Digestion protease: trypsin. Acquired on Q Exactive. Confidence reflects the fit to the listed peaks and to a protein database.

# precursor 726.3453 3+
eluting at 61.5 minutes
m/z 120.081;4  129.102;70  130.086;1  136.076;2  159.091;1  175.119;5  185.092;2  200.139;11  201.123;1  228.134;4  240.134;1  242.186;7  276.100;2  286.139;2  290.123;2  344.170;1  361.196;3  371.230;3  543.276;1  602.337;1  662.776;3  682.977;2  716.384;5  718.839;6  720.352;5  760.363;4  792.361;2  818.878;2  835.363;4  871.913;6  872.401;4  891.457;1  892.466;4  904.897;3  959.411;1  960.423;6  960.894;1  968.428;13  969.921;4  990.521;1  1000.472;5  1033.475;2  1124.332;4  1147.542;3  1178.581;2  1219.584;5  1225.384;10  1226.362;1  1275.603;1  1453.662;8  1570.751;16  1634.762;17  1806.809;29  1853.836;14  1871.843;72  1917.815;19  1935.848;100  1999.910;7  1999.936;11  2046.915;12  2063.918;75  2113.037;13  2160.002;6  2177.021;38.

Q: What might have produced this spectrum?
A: IKEGDDREEM[+15.9949]ELNQIWR, probability 99%

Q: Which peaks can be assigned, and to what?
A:
- imm(W), 159.091
- y1, 175.119
- int LN-28, 200.139
- int LN, 228.134
- b2, 242.186
- y2-17, 344.170
- y2, 361.196
- b3, 371.230
- b5, 543.276
- y4, 602.337
- y5, 716.384
- precursor-18^3, 720.352
- y11^2, 760.363
- y15-18^2, 959.411
- y15^2, 968.428
- y12-64, 1570.751
- y12, 1634.762
- y14, 1806.809
- y15-64, 1871.843
- y15-18, 1917.815
- y15, 1935.848
- y16-64, 1999.936
- y16-17, 2046.915
- y16, 2063.918
- precursor, 2177.021

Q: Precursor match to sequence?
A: Calculated m/z 726.3479 implies an error of -3.6 ppm.

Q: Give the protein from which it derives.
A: GH12158p (anon-WO0140519.42, Q9VFT7), residues 6 to 22.